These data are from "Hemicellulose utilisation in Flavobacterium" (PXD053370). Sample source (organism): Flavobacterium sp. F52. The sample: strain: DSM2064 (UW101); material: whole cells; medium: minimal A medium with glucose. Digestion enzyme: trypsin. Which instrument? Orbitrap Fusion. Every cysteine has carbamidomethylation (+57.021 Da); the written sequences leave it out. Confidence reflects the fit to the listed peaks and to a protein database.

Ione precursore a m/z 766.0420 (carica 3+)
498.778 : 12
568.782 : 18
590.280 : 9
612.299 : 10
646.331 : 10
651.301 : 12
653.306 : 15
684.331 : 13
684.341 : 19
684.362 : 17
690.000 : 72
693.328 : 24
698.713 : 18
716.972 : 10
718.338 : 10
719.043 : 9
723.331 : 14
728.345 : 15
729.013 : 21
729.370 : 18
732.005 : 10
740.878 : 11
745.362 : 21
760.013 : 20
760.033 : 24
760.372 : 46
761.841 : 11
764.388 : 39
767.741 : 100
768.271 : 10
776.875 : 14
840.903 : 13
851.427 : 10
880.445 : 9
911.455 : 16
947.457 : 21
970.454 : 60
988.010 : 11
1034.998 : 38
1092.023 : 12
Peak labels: y6 = 764.388; y7 +F = 911.455; y13^2+ = 840.903; y16^2+ +GTT = 970.454; y17^3+ +K = 690.000; y18^2+ +N[+0.9840] = 1092.023; b7 = 745.362; b12^2+ = 693.328; b7-17 = 728.345; b12-18^2+ = 684.331; p-18^3+ = 760.033; p-17^3+ = 760.372
Proposed sequence: IN[+0.9840]KGTTEFDKSYFFNVQEK (moderate)
Observed mass: 2295.104 Da